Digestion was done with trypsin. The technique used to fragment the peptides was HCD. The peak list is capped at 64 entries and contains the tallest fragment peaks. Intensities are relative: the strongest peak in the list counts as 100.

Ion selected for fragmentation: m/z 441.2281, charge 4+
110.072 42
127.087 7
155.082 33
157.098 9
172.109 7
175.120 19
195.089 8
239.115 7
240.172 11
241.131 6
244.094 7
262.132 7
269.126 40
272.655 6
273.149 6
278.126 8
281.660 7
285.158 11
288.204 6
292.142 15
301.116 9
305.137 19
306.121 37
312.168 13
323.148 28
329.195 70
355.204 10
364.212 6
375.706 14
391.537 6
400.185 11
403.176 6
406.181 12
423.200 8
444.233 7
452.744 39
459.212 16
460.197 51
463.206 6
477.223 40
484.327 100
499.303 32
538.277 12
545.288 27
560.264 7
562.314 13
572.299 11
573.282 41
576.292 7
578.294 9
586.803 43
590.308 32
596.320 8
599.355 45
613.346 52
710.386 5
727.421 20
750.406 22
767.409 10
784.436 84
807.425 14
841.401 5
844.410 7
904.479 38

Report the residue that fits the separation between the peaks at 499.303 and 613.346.
That is a gap of 114.043, so it matches asparagine (N) (residue mass 114.043).

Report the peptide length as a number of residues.
Peptide length = 18 residues.

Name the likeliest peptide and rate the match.
- QGHPGIPGNPGHNGLPGR - very high, 99%

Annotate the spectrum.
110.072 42 imm H
127.087 7 int(PG-CO)
155.082 33 int(PG)
157.098 9 ?
172.109 7 ?
175.120 19 y1
195.089 8 int(GH)
239.115 7 b5²⁺
240.172 11 ?
241.131 6 ?
244.094 7 ?
262.132 7 ?
269.126 40 int(PGN)
272.655 6 ?
273.149 6 ?
278.126 8 ?
281.660 7 ?
285.158 11 int(NGL)
288.204 6 ?
292.142 15 int(GHP)
301.116 9 ?
305.137 19 b3-H2O
306.121 37 b3-NH3
312.168 13 y3-NH3
323.148 28 b3
329.195 70 y3
355.204 10 ?
364.212 6 ?
375.706 14 y7²⁺
391.537 6 y12³⁺
400.185 11 ?
403.176 6 b4-NH3
406.181 12 ?
423.200 8 int(PGNPG)
444.233 7 y9-NH3²⁺
452.744 39 y9²⁺
459.212 16 b5-H2O
460.197 51 b5-NH3
463.206 6 int(PGHNG)
477.223 40 b5
484.327 100 ?
499.303 32 y5
538.277 12 y11²⁺
545.288 27 y17³⁺
560.264 7 int(PGNPGH)
562.314 13 a6
572.299 11 b6-H2O
573.282 41 b6-NH3
576.292 7 int(PGHNGL)
578.294 9 y12-NH3²⁺
586.803 43 y12²⁺
590.308 32 b6
596.320 8 y6-NH3
599.355 45 ?
613.346 52 y6
710.386 5 ?
727.421 20 ?
750.406 22 y7
767.409 10 ?
784.436 84 ?
807.425 14 y8
841.401 5 b9-NH3
844.410 7 ?
904.479 38 y9